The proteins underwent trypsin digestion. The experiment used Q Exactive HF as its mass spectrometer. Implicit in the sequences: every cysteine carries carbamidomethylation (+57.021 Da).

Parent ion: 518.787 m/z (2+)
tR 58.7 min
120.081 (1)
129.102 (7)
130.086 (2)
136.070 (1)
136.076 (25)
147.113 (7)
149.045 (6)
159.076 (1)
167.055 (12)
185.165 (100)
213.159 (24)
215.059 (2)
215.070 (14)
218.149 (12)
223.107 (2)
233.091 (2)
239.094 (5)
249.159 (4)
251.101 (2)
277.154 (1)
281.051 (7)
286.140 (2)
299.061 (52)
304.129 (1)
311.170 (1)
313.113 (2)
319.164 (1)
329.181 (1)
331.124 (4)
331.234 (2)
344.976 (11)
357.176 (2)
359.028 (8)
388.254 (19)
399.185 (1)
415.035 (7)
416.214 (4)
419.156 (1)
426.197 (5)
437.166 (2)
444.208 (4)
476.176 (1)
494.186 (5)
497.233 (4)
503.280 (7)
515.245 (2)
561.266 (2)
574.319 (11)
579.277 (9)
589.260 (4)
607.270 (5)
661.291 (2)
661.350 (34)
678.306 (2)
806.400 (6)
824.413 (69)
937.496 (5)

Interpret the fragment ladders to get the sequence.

Given a precursor m/z of 518.787 and a charge of 2+, the neutral mass equals 1035.559 Da.

Start at 19.018 (water plus a proton) and follow the y series from the C-terminus:
y1 147.113: +128.095 = K
y2 218.149: +71.036 = A
y3 331.234: +113.085 = L/I
y4 388.254: +57.020 = G
y5 503.280: +115.026 = D
y6 574.319: +71.039 = A
y7 661.350: +87.031 = S
y8 824.413: +163.063 = Y
y9 937.496: +113.083 = L/I
Going from the last y ion to the whole peptide (MH+): 99.07 = V

VIYSADGIAK is the matched peptide, and its calculated mass is 1035.560 Da. The ladders do not distinguish L from I.

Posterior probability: 99%
Fragment annotation:
- 129.102: y1-H2O
- 130.086: y1-NH3
- 136.076: imm(Y)
- 147.113: y1
- 159.076: SA internal
- 185.165: a2
- 213.159: b2
- 218.149: y2
- 223.107: YS-CO internal
- 233.091: YS-H2O internal
- 249.159: IY-CO internal
- 251.101: YS internal
- 277.154: IY internal
- 286.140: DGI internal
- 331.124: SADG internal
- 331.234: y3
- 357.176: ADGI internal
- 388.254: y4
- 437.166: YSAD internal
- 503.280: y5
- 574.319: y6
- 661.350: y7
- 806.400: y8-H2O
- 824.413: y8
- 937.496: y9